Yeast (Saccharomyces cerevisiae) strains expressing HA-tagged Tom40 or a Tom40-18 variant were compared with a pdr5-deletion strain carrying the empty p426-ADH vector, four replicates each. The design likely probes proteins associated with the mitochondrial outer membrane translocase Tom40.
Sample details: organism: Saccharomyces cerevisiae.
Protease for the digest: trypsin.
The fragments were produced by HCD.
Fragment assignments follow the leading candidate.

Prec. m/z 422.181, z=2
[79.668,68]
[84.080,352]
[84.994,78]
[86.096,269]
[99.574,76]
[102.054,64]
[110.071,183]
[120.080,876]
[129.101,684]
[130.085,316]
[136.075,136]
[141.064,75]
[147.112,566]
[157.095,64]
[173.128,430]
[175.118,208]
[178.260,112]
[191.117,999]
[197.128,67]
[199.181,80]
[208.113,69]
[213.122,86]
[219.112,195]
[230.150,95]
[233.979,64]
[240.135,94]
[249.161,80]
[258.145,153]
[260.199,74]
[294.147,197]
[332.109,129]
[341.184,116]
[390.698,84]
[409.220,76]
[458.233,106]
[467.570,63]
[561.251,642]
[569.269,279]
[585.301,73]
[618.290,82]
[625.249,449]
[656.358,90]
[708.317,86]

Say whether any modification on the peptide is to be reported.
Yes, this peptide has oxidation on M6.

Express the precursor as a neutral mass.
It comes to 842.347 Da, via (m/z − 1.00728) × 2.

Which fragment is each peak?
  147.11 y1 +K
  294.15 y2 +M[+15.9949]
  625.25 y5 +SDE
  219.11 b2 +AF
  129.10 y1-H2O
  130.09 y1-NH3
  230.15 y2-CH4SO
  561.25 y5-CH4SO
  708.32 y6-CH4SO
  191.12 a2
  332.11 int(SDE)
  84.08 imm K-NH3
  102.05 imm E
  120.08 imm F

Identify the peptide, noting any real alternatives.
AFSDEM[+15.9949]K
Chance of being right: 0.90
Other possibilities: n/a